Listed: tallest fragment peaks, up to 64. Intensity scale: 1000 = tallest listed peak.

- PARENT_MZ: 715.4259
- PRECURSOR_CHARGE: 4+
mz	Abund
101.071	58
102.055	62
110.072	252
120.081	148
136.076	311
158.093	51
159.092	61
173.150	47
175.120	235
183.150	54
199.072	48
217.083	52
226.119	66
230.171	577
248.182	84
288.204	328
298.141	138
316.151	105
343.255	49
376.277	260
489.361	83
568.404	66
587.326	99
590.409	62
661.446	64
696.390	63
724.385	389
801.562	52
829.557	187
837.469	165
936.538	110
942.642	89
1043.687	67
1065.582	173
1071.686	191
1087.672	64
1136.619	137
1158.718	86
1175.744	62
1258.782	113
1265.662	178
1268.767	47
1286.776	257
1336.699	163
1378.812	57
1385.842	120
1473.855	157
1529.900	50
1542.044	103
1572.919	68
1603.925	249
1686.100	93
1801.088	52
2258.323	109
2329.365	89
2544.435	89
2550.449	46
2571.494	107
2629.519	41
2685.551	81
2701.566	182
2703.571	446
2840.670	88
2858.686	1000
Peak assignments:
  175.120 y(1)+
  288.204 y(2)+
  1087.672 y(7)+
  1473.855 y(11)+
  1572.919 y(12)+
  343.255 b(1)+
  829.557 b(3)+
  942.642 b(4)+
  1071.686 b(5)+
  1158.718 b(6)+
  1286.776 b(7)+
  1385.842 b(8)+
  1529.900 b(10)+
  2258.323 b(14)+
  2329.365 b(15)+
  2571.494 b(17)+
  158.093 y(1)-NH3+
  1268.767 b(7)-H2O+
  801.562 a(3)+
  1043.687 a(5)+
  1258.782 a(7)+
  2858.686 prec+
  101.071 Imm-Q
  102.055 Imm-E
  230.171 cleaved tag
Suggested sequence: (+229.16)-LK(+229.16)ELESQVSGLEK(+229.16)EAIELR
Reliability: 99%
Modified residues: a TMT 6/10/11-plex tag on the N-terminus, a TMT 6/10/11-plex tag on K2 and a TMT 6/10/11-plex tag on K13 | Formula: C118[13C]12H223N28[15N]3O39 | Monoisotopic mass: 2857.6733 Da | Mass error: +0.4 ppm | Protein: Ribosome-binding protein 1 (RRBP1, Q9P2E9) | Order not fixed by the main ion series: K2-E3, S9-G10, L11-E12, K13-E14, I16-E17

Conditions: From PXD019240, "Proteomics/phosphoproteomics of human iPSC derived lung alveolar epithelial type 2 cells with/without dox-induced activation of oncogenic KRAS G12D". Sample species: Homo sapiens. Experimental condition: strain: iPSC line with NKX2-1 GFP and SFTPC tdTomato reporters; material: iPSC-derived alveolar epithelial type 2 cells; genotype: doxycycline-inducible KRAS G12D in AAVS1; extract: whole proteome; tmt mix: doxycycline vs vehicle. The peptides come from proteins digested with trypsin. The mass spectrometer was Q Exactive HF-X. Fragments with a clear isotope pattern were recalculated as singly charged ions.